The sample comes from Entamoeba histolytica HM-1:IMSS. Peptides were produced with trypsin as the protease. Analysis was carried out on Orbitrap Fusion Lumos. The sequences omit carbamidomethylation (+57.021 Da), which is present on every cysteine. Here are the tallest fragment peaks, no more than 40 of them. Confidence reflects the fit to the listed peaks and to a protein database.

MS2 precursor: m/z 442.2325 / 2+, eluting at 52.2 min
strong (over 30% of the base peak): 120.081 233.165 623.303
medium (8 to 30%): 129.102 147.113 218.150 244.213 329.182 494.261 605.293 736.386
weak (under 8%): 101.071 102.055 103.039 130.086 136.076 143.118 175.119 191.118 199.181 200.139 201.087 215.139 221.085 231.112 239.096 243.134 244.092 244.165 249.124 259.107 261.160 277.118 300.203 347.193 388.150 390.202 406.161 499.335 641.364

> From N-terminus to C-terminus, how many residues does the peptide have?
7 amino acid residues.

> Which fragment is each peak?
y1+ +K at 147.113, y2+ +A at 218.150, y3+ +E at 347.193, y4+ +F at 494.261, y5+ +E at 623.303, y6+ +I at 736.386, b2+ +FI at 261.160, b3+ +E at 390.202, y1-H2O+ at 129.102, y1-NH3+ at 130.086, y2-H2O+ at 200.139, y3-H2O+ at 329.182, y5-H2O+ at 605.293, a2+ at 233.165, internal EA at 201.087, internal IE-CO at 215.139, internal IE at 243.134, internal EF-CO at 249.124, internal EF-H2O at 259.107, internal EF at 277.118, internal EFE-H2O at 388.150, internal EFE at 406.161, imm(E) at 102.055, imm(F) at 120.081

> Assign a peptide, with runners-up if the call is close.
FIEFEAK
Chance of being right: 0.99

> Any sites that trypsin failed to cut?
No missed cleavages.

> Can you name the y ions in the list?
y1, y2, y3, y4, y5 and y6.

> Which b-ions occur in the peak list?
b2 and b3.

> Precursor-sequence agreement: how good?
With a calculated m/z of 442.2316, the error comes to +2.0 ppm.